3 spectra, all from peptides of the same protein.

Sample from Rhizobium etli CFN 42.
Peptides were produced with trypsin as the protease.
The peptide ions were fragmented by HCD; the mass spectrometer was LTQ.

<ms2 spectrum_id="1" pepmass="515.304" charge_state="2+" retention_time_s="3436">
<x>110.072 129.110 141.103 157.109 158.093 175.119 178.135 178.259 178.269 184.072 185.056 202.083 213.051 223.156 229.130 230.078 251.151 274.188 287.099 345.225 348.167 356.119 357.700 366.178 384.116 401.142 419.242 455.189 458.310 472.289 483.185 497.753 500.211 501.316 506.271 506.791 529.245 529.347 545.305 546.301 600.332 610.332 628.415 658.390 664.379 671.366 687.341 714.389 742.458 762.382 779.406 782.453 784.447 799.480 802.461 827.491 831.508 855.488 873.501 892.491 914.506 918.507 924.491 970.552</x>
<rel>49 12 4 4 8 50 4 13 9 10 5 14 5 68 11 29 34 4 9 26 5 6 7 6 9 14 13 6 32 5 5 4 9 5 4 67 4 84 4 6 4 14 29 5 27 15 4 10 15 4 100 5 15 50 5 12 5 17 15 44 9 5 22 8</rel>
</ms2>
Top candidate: RAQLMALAR 0.99
Fragment assignments:
157.109 y1-H2O
158.093 y1-NH3
175.119 y1
229.130 y2-NH3
419.242 b8-H2O++
506.791 prec-NH3++
600.332 b5
671.366 b6
784.447 b7
802.461 y7
827.491 a8
855.488 b8
873.501 y8
Likely also present: NDGNVAIAVR [z=2] - b2 230.078, y2 274.188, b3 287.099, y3 345.225, b4 401.142, y4 458.310, b5 500.211, y5 529.347, y6 628.415, y7 742.458, y8 799.480, y9 914.506

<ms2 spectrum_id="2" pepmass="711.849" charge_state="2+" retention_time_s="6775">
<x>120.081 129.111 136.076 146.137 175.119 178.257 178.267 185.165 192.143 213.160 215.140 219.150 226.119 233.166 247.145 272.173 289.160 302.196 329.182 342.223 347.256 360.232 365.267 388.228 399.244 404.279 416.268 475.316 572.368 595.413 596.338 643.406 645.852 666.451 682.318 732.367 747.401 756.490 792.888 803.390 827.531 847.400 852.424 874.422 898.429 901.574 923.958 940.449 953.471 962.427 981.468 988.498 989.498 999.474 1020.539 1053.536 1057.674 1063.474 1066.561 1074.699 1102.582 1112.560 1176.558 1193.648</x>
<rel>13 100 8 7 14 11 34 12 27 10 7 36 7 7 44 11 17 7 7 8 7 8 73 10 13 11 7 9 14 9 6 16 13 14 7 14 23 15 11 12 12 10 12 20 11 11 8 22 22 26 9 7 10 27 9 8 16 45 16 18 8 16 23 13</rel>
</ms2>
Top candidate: VFITDDAELM(ox)PR 0.99
Fragment assignments:
120.081 imm F
175.119 y1
219.150 a2
247.145 b2
272.173 y2
342.223 b3-H2O
360.232 b3
732.367 y6
847.400 y7
898.429 y8-CH4SO
962.427 y8
999.474 y9-CH4SO
1063.474 y9
1112.560 y10-CH4SO
1176.558 y10

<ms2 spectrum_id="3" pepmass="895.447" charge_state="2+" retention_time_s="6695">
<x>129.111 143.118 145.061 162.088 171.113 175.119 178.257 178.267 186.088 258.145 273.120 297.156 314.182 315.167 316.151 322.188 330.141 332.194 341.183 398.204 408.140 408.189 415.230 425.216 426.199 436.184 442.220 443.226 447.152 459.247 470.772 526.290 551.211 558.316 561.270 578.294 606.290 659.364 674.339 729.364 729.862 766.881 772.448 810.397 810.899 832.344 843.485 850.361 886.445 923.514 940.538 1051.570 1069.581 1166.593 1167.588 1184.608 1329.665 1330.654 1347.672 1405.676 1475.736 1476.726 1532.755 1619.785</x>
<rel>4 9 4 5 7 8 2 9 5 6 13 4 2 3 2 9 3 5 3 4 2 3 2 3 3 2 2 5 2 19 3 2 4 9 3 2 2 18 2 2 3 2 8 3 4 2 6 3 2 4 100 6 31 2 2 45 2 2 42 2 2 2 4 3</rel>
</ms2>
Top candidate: GLSGQYDEPALTVHFR 0.99
Fragment assignments:
143.118 a2
145.061 int SG
171.113 b2
175.119 y1
186.088 int GQ
258.145 b3
273.120 int SGQ
297.156 b4-H2O
315.167 b4
322.188 y2
408.140 int YDE
415.230 a5
425.216 b5-H2O
426.199 b5-NH3
436.184 int SGQY
442.220 y3-NH3
443.226 b5
459.247 y3
470.772 y8++
526.290 y9-H2O++
558.316 y4
578.294 a6
606.290 b6
659.364 y5
674.339 y11++
729.364 y12-H2O++
729.862 y12-NH3++
766.881 y13++
772.448 y6
810.397 y14++
810.899 y14++ M+1
832.344 b8-H2O
843.485 y7
850.361 b8
886.445 prec-H2O++
923.514 y8-NH3
940.538 y8
1051.570 y9-H2O
1069.581 y9
1166.593 y10-H2O
1167.588 y10-NH3
1184.608 y10
1329.665 y11-H2O
1330.654 y11-NH3
1347.672 y11
1475.736 y12
1532.755 y13
1619.785 y14

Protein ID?
Chaperone protein HtpG (htpG, Q2JZH2).

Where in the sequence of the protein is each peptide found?
GLSGQYDEPALTVHFR (253-268), VFITDDAELMPR (305-316), RAQLMALAR (393-401).

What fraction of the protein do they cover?
Out of 630 residues, 37; that is 6%.